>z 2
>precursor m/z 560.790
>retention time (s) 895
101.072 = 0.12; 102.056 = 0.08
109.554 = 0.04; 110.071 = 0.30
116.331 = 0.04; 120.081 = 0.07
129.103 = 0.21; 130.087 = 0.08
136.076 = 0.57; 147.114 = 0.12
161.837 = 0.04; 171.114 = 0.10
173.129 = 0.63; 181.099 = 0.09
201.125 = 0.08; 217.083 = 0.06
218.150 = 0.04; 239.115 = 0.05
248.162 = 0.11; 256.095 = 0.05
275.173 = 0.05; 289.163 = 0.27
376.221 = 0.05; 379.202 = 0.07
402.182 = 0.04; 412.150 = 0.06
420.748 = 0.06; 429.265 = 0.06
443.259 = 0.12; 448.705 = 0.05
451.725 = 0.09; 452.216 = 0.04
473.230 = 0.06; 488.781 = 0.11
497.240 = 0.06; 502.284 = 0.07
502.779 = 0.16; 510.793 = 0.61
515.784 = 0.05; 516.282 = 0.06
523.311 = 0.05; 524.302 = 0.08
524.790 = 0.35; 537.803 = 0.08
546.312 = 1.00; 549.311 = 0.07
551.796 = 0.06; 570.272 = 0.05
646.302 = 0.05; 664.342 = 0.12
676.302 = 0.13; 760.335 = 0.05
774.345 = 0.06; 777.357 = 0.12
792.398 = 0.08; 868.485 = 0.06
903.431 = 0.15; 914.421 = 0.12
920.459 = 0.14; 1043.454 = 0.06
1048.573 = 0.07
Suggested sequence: TVQQDGIMTK
Reliability: confident, 99%
Not ruled out: none in contention
Calculated monoisotopic mass: 1119.5594 Da
Matched intensity: 27%
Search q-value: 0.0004
Protein: Isocitrate dehydrogenase [NADP], mitochondrial (IDP1, P21954)
Protein's organism: Saccharomyces cerevisiae
Precursor neutral mass: 1119.565 Da
Peaks accounted for: imm(Q) (101.072), y1-H2O (129.103), y1-NH3 (130.087), y1 (147.114), a2 (173.129), b2 (201.125), y2 (248.162), y3 (379.202), y8-H2O 2+ (451.725), y8-NH3 2+ (452.216), y5 (549.311), y6 (664.342), y7 (792.398), y8-NH3 (903.431), y8 (920.459)

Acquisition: Organism(s): Saccharomyces cerevisiae. The sample: material: mitochondria; genotype: wild type; method: Orbitrap Exploris 480, DDA positive mode. Protease used: trypsin. Dissociation method: HCD.